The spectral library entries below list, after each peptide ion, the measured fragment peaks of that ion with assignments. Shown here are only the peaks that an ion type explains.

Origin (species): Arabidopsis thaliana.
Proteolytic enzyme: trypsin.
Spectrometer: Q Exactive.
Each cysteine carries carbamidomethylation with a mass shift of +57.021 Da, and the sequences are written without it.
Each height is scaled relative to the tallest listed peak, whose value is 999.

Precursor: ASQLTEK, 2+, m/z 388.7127
129.10 | 999 = y1-H2O
130.09 | 541 = y1-NH3
131.08 | 312 = a2
147.11 | 872 = y1
159.08 | 461 = b2
258.15 | 211 = y2-H2O
276.16 | 98 = y2
300.67 | 209 = y5-H2O++
377.20 | 286 = y3
490.29 | 474 = y4
601.33 | 318 = y5-NH3
705.38 | 343 = y6
Probability: 0.99

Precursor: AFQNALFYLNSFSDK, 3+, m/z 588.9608
120.08 | 999 = F immonium
129.10 | 756 = y1-H2O
136.08 | 793 = Y immonium
147.11 | 104 = y1
349.17 | 101 = y3
496.24 | 86 = y4
532.25 | 93 = b5
583.27 | 228 = y5
680.29 | 89 = y6-NH3
697.32 | 497 = y6
810.40 | 261 = y7
973.46 | 214 = y8
Probability: 0.99